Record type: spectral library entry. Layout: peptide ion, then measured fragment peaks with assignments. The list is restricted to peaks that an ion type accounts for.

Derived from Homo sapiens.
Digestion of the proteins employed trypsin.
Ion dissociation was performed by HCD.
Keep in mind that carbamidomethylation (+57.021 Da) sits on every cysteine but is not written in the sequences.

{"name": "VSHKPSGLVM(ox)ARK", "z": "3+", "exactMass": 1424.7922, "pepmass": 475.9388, "mz": [110.071, 129.102, 159.113, 187.107, 324.164, 353.196, 374.255, 403.732, 413.902, 442.917, 452.264, 453.268, 457.289, 487.776, 521.288, 551.824, 620.348, 974.546], "i": [52, 30, 27, 22, 26, 24, 40, 44, 77, 100, 17, 32, 61, 70, 80, 62, 71, 88], "ann": ["imm H", "y1-H2O", "a2", "b2", "b3", "internal SHK", "y3", "b8(2+)", "y11(3+)", "y12(3+)", "b4", "b9(2+)", "y4-CH4SO", "y9(2+)", "y4", "y10(2+)", "y5", "y9"]}
Confidence: 98%

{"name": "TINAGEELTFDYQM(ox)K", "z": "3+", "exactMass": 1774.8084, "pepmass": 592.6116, "mz": [120.082, 129.103, 136.077, 147.114, 158.093, 186.088, 187.072, 187.145, 215.140, 221.130, 230.151, 235.110, 249.125, 259.094, 263.104, 292.130, 294.150, 316.116, 329.184, 364.154, 387.153, 400.222, 404.197, 405.181, 422.209, 424.187, 521.275, 568.280, 569.265, 585.274, 586.285, 636.302, 680.295, 697.317, 698.306, 700.300, 715.329, 783.370, 811.387, 847.369, 884.418, 948.419, 997.503, 1043.498, 1061.510], "i": [39, 6, 14, 4, 10, 15, 7, 100, 22, 18, 6, 4, 5, 4, 6, 6, 22, 9, 10, 6, 5, 6, 8, 7, 7, 7, 18, 5, 5, 33, 12, 24, 13, 15, 13, 49, 24, 29, 4, 44, 19, 26, 4, 4, 6], "ann": ["imm F", "y1-H2O", "imm Y", "y1", "internal NA-CO", "internal NA", "internal GE", "a2", "b2", "internal TF-CO", "y2-CH4SO", "internal FD-CO", "internal TF", "internal EE", "internal FD", "internal YQ", "y2", "internal GEE", "b3", "internal TFD", "internal AGEE", "b4", "y3-H2O", "y3-NH3", "y3", "y6(2+)", "y4-CH4SO", "b6-H2O", "b6-NH3", "y4", "b6", "y5-CH4SO", "y11-NH3(2+)", "b7-H2O", "b7-NH3", "y5", "b7", "y6-CH4SO", "b8-NH3", "y6", "y7-CH4SO", "y7", "y8-CH4SO", "y8-H2O", "y8"]}
Confidence: 99%

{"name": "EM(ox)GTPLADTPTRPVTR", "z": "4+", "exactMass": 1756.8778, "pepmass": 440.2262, "mz": [131.081, 159.076, 175.118, 183.149, 211.143, 213.086, 259.074, 259.138, 276.167, 277.084, 316.095, 365.222, 405.236, 413.747, 417.142, 435.153, 455.265, 464.271, 468.204, 472.287, 512.779, 514.196, 521.784, 532.206, 548.297, 557.303, 604.839, 627.278, 645.283, 653.365, 653.866, 712.409], "i": [2, 2, 6, 6, 3, 1, 9, 1, 2, 1, 3, 2, 2, 8, 15, 14, 5, 6, 2, 5, 42, 6, 3, 6, 100, 6, 13, 2, 2, 6, 6, 2], "ann": ["internal GT-CO", "internal GT", "y1", "internal PL-CO", "internal PL", "b2-CH4SO", "b2-H2O", "y2-NH3", "y2", "b2", "b3-H2O", "y6(2+)", "y7-NH3(2+)", "y7(2+)", "b4-H2O", "b4", "y4-NH3", "y8(2+)", "b5-CH4SO", "y4", "y9-H2O(2+)", "b5-H2O", "y9(2+)", "b5", "y10-H2O(2+)", "y10(2+)", "y11-H2O(2+)", "b6-H2O", "b6", "y12-H2O(2+)", "y12-H2O(2+) iso1", "y6-NH3"]}
Confidence: 99%

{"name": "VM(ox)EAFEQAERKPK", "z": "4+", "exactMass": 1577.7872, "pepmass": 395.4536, "mz": [101.071, 102.055, 120.080, 129.102, 147.113, 226.157, 244.165, 247.110, 277.086, 329.209, 348.159, 355.723, 364.724, 376.153, 378.214, 383.194, 419.194, 419.746, 420.241, 428.752, 429.184, 447.189, 484.268, 493.273, 566.817, 594.269, 657.415, 728.443, 839.487], "i": [5, 29, 100, 8, 3, 2, 13, 17, 6, 4, 2, 3, 18, 35, 2, 7, 5, 11, 29, 30, 4, 37, 38, 36, 4, 4, 4, 7, 2], "ann": ["imm Q", "imm E", "imm F", "y1-H2O", "y1", "y2-H2O", "y2", "b2", "internal M(ox)E", "y5(2+)", "a3", "y6-H2O(2+)", "y6(2+)", "b3", "y9(3+)", "b4-CH4SO", "a4", "y7-H2O(2+)", "y7-NH3(2+)", "y7(2+)", "b4-H2O", "b4", "y8-H2O(2+)", "y8(2+)", "y9(2+)", "b5", "y5", "y6", "y7-NH3"]}
Confidence: 99%